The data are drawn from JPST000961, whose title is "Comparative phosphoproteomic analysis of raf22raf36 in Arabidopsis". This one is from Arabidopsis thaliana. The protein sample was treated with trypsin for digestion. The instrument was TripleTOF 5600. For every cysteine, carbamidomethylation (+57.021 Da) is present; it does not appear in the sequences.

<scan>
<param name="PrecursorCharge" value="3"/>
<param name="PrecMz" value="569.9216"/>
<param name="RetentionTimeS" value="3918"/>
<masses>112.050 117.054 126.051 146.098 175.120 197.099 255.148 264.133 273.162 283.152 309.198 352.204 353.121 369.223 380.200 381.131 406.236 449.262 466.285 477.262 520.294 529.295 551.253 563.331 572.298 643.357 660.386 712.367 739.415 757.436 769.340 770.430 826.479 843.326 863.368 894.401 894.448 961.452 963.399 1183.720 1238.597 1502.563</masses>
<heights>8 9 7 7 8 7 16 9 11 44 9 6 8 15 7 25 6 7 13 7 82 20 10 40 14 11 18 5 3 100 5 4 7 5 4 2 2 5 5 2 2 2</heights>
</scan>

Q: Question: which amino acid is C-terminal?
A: Arginine, written R.

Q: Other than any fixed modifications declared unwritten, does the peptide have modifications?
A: Yes. Modification entry: phosphorylation on Y2 and phosphorylation on S8.

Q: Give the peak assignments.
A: y1 (175.120), y2-NH3 (255.148), y3-NH3 (352.204), y3 (369.223), internal-GRS[+79.9663] (381.131), y4 (466.285), y10-H3PO4++ (520.294), y5 (563.331), y6-NH3 (643.357), y6 (660.386), y7 (757.436)

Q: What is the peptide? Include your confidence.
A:
1) GY[+79.9663]GGRGRS[+79.9663]PPPPPPR 99%

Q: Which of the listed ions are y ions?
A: y1, y3, y4, y5, y6 and y7.

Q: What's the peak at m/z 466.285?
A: Identity of m/z 466.285: y4 - the last 4 residues (PPPR), charge 1+.

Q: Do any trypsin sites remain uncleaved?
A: 2, C-terminal to R5 and R7.